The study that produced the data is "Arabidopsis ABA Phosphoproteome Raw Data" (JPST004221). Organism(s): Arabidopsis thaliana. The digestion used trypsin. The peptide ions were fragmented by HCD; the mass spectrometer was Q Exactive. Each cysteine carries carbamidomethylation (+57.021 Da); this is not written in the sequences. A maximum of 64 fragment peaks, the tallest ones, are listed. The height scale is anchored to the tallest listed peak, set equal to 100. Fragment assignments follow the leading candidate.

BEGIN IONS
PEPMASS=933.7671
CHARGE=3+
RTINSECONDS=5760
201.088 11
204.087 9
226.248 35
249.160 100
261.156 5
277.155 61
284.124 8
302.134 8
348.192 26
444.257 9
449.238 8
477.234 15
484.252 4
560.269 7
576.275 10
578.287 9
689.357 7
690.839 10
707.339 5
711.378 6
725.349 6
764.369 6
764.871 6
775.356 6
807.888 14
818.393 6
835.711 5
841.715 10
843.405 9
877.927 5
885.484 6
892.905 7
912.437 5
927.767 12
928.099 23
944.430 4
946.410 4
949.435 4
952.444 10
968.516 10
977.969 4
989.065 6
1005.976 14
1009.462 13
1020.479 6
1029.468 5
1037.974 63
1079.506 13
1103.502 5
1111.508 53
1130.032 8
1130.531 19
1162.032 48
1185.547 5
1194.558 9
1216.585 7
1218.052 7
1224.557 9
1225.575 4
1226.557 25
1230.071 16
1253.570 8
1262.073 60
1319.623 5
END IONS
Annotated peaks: y2 +NK (261.16), y6 (576.28), y7 +I (689.36), y11 (1224.56), y12^2+ +R (690.84), y13^2+ +F (764.37), y14^2+ +S (807.89), y15^2+ +A (843.41), y16^2+ +W(+31.99) (952.44), y17^2+ +N (1009.46), y18^2+ +G (1037.97), y19^2+ +F (1111.51), y20^2+ +T (1162.03), y21^2+ +E (1226.56), y22^2+ +A (1262.07), y22^3+ (841.72), b2 +YL (277.16), b3 +A (348.19), b4 +E (477.23), b5 +T (578.29), b6 +F (725.35), y18-CH4SO^2+ (1005.98), y18-NH3^2+ (1029.47), y19-CH4SO^2+ (1079.51), y20-CH4SO^2+ (1130.03), y21-CH4SO^2+ (1194.56), y22-CH4SO^2+ (1230.07), b5-H2O (560.27), b6-H2O (707.34), b18-H2O^2+ (1103.50), a2 (249.16), a4 (449.24), precursor-CH4SO^3+ (912.44), precursor-H2O^3+ (927.77), precursor-NH3^3+ (928.10), internal AE (201.09), internal AET-H2O (284.12), internal AET (302.13), y13^2+ M+1 (764.87), y20-CH4SO^2+ M+1 (1130.53)
Candidate: YLAETFGNW(+31.99)ASFRPQYM(+15.99)IGSGNNK [90%]
PTMs: dioxidation on W9 and oxidation on M17
Elemental formula: C125H179N33O39S
Precursor error: +1.3 ppm
Explained intensity: 81%
Cleavages seen: 15 of 23
Residues the ladder does not order: Y1-L2, P14-M17, G19-N22, N23-K24